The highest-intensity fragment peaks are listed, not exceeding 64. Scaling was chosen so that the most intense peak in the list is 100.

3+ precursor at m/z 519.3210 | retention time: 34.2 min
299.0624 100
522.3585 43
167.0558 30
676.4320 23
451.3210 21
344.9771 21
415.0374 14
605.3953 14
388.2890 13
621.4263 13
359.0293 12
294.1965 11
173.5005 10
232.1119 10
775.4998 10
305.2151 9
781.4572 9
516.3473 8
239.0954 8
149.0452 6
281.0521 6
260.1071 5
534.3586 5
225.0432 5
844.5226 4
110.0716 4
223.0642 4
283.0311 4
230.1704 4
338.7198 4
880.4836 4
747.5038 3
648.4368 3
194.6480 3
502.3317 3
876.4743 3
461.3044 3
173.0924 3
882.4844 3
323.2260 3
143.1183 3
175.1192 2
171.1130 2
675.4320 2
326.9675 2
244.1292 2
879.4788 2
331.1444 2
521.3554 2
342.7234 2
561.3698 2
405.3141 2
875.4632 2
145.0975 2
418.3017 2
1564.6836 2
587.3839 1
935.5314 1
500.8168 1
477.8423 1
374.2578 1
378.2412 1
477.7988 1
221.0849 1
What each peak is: y1 +K[TMTpro] 451.3210, y2 +A 522.3585, y3 +V 621.4263, y4 +C[Carbamidomethyl] 781.4572, b2 +K[TMTpro]T 534.3586, b3 +A 605.3953, b4 +A 676.4320, b4^2 338.7198, b5 +V 775.4998, b6 +C[Carbamidomethyl] 935.5314, b2-H2O 516.3473, b3-H2O 587.3839, b3-H2O^2 294.1965, a1 405.3141, a4 648.4368, a5 747.5038, internal-TAA 244.1292, internal-AVC[Carbamidomethyl] 331.1444, cleaved tag 305.2151
Shortlist:
1) K[TMTpro]TAAVC[Carbamidomethyl]VAK[TMTpro] (0.95)
Modifications: a TMTpro tag on K1, carbamidomethylation on C6 and a TMTpro tag on K9 | Chemical formula: C56[13C]14H124N14[15N]4O18S | Calculated monoisotopic mass: 1554.9413 Da | Matched intensity: 37% | Bonds covered: 7 of 8 | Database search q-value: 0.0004 | Stretches of unproven order: K1-T2

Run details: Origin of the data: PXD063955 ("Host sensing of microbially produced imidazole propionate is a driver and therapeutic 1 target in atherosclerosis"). The sample was prepared from Mus musculus. Digestion was done with trypsin. Fragmentation was carried out by HCD, with Orbitrap Fusion as the instrument.